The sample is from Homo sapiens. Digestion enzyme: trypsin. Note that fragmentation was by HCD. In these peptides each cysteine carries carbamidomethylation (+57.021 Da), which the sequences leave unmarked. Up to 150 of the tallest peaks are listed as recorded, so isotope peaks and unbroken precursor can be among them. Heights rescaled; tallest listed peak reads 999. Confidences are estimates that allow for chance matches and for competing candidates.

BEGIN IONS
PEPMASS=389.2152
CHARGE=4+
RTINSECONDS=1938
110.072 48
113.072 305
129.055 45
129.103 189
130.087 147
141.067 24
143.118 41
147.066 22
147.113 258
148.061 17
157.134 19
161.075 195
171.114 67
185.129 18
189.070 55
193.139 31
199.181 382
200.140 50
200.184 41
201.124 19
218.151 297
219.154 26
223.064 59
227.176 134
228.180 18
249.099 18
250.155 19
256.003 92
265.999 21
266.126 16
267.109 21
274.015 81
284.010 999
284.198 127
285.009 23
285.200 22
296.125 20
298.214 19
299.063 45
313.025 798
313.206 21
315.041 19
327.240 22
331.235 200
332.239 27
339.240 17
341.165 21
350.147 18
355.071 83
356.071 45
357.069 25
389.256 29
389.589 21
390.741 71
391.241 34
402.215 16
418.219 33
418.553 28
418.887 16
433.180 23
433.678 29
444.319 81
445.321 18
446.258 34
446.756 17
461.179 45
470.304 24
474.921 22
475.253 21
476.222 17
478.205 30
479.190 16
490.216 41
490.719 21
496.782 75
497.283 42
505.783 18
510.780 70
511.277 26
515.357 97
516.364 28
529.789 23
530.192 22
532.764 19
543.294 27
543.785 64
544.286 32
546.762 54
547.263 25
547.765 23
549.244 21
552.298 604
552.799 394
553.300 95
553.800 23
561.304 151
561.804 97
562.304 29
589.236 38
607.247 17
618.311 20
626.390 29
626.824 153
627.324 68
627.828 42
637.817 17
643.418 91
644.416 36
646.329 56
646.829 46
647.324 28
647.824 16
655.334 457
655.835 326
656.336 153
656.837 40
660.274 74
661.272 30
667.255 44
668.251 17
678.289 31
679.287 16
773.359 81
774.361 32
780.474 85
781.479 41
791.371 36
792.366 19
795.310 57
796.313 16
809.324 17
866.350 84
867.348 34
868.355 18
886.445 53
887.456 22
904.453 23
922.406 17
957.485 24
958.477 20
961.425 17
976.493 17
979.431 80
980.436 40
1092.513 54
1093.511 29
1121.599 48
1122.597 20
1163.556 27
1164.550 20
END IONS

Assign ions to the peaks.
ion	m/z
imm. H	110.072
y(1)-H2O	129.103
y(1)-NH3	130.087
y(1)	147.113
a(2)	199.181
y(2)-H2O	200.140
a(2) 13C	200.184
y(2)-NH3	201.124
y(2)	218.151
y(2) 13C	219.154
b(2)	227.176
b(2) 13C	228.180
b(3)	284.198
b(3) 13C	285.200
ALL internal	298.214
y(3)	331.235
y(3) 13C	332.239
y(4)	444.319
y(4) 13C	445.321
y(8)-H2O++	446.258
y(8)-H2O++ 13C	446.756
y(9)-H2O++	496.782
y(9)-H2O++ 13C	497.283
y(9)++	505.783
y(5)	515.357
y(5) 13C	516.364
b(10)-H2O++	546.762
b(10)-H2O++ 13C	547.263
b(10)-H2O++ 13C2	547.765
y(10)-H2O++	561.304
y(10)-H2O++ 13C	561.804
y(10)-H2O++ 13C2	562.304
y(6)-NH3	626.390
y(11)-H2O++	626.824
y(11)-H2O++ 13C	627.324
y(11)-H2O++ 13C2	627.828
y(6)	643.418
y(6) 13C	644.416
y(12)-H2O++	655.334
y(12)-H2O++ 13C	655.835
y(12)-H2O++ 13C2	656.336
y(12)-H2O++ 13C3	656.837
y(7)	780.474
y(7) 13C	781.479
b(10)-H2O	1092.513
b(10)-H2O 13C	1093.511
y(10)-H2O	1121.599
y(10)-H2O 13C	1122.597

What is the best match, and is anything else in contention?
  LLGMETEHQALLAK | 0.99